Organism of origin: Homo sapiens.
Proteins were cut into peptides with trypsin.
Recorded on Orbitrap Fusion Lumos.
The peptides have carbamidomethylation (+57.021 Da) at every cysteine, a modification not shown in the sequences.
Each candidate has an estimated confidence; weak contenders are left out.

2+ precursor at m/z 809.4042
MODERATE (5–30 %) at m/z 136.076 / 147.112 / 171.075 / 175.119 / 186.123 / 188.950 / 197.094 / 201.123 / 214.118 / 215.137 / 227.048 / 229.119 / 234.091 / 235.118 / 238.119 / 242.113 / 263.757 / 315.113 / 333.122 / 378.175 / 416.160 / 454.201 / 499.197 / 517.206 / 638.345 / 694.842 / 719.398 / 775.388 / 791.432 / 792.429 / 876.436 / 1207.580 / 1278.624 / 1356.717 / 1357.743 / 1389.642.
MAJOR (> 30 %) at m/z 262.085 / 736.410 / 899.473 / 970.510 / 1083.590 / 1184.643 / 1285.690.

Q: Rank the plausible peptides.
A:
- TCATTIAYPHEVVR: very strong

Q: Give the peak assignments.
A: [(175.119, "y1"), (736.410, "y6"), (899.473, "y7"), (970.510, "y8"), (1083.590, "y9"), (1184.643, "y10"), (1285.690, "y11"), (1356.717, "y12"), (262.085, "b2"), (333.122, "b3"), (315.113, "b3-H2O"), (416.160, "b4-H2O"), (517.206, "b5-H2O"), (234.091, "a2"), (201.123, "EV-CO internal"), (215.137, "TI internal"), (229.119, "EV internal"), (235.118, "PH internal"), (136.076, "imm. Y")]

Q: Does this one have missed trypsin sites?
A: The peptide contains none.

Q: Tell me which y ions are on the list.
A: y1, y6, y7, y8, y9, y10, y11 and y12.

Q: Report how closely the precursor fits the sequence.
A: The error is -2.6 ppm, given a calculated m/z of 809.4063.